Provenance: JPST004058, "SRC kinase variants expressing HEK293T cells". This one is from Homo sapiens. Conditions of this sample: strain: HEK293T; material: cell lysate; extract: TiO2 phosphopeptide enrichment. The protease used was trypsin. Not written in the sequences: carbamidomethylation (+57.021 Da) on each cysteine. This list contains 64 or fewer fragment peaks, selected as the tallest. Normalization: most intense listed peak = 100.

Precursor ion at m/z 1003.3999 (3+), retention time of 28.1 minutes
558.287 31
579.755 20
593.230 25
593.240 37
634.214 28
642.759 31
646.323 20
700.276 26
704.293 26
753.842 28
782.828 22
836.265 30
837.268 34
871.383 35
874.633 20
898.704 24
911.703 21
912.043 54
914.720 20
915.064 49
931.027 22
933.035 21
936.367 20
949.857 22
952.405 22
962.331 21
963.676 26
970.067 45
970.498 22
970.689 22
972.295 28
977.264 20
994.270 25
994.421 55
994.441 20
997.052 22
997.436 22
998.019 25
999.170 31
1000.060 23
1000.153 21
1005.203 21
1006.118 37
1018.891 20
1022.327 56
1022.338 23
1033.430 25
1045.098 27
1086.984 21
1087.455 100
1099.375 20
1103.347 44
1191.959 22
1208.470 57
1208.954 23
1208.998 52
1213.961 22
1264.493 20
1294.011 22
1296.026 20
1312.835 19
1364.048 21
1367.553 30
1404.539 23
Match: DCFGLY[Phospho]GEPSEGTTGQAESSCHPGEQK
Confidence: 0.55
Other contenders: other (prob. 0.45)
Fragment matches: y(5) (558.287), y(10)++ (579.755), b(5) (593.240), b(6) (836.265), y(25)+++ (911.703), y(25)+++ isotope (912.043), b(8) (1022.338), y(22)++ (1208.470)